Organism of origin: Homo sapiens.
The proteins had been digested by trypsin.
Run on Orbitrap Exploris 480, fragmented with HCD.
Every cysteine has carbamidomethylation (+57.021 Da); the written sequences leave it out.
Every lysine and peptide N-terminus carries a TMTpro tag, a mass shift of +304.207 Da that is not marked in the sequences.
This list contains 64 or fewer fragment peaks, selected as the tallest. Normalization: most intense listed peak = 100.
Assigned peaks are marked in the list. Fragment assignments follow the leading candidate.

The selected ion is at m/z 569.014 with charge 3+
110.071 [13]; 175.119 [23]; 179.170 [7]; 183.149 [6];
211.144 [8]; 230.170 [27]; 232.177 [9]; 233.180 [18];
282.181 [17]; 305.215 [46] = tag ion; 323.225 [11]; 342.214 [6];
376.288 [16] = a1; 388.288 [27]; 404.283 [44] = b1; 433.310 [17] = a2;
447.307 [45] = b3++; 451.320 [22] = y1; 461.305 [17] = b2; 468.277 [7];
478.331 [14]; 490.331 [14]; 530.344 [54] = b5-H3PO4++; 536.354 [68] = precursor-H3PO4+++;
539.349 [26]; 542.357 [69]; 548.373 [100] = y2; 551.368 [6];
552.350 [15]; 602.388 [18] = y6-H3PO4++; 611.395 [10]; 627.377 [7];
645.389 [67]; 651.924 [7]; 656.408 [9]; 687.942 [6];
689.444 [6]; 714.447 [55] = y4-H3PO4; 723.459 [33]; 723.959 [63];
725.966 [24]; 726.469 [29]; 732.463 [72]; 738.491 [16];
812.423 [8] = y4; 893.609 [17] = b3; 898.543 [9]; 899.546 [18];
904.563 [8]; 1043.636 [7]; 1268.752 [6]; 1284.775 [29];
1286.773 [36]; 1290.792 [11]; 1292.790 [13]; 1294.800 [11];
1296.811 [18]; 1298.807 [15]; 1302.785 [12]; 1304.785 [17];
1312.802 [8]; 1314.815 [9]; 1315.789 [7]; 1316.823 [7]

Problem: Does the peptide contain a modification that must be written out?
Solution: Yes, the peptide bears phosphorylation on S5.

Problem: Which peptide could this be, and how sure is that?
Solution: VGKPS[Phospho]PK
Posterior probability: 0.99
Other possibilities: none

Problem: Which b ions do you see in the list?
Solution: b1, b2 and b3.

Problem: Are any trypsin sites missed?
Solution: The peptide contains none.

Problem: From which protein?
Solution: Retinoic acid-induced protein 1 (RAI1, Q7Z5J4), residues 1098 to 1104.